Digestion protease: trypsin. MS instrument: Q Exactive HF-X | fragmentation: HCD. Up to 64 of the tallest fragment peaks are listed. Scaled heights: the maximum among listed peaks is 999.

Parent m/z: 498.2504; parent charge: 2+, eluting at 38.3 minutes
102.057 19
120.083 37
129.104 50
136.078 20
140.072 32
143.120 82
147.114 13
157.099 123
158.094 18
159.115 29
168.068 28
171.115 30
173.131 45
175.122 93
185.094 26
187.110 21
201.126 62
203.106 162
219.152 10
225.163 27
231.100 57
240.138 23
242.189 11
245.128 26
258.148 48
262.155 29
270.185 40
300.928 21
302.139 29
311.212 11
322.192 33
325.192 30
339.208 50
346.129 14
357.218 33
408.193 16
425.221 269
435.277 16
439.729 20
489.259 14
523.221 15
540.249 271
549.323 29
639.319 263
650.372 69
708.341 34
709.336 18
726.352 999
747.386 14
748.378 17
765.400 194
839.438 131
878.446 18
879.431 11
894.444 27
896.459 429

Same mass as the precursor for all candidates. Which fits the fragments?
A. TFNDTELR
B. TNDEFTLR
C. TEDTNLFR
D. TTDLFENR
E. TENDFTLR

C; TEDTNLFR. The matched b and y ions number 2 for A, 2 for B, 9 for C, 3 for D and 4 for E.

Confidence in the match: near certain
Peak annotations:
- immonium E, 102.057
- immonium F, 120.083
- y1-NH3, 158.094
- y1, 175.122
- a2, 203.106
- b2, 231.100
- y2, 322.192
- b3, 346.129
- y3, 435.277
- y4, 549.323
- y5, 650.372
- y6-H2O, 747.386
- y6-NH3, 748.378
- y6, 765.400
- y7, 894.444
Probably co-isolated: VGISVDYSR (2+), giving b2 157.099, y2 262.155, b3 270.185, b4 357.218, y3 425.221, y4 540.249, y5 639.319, y6 726.352, y7 839.438, y8 896.459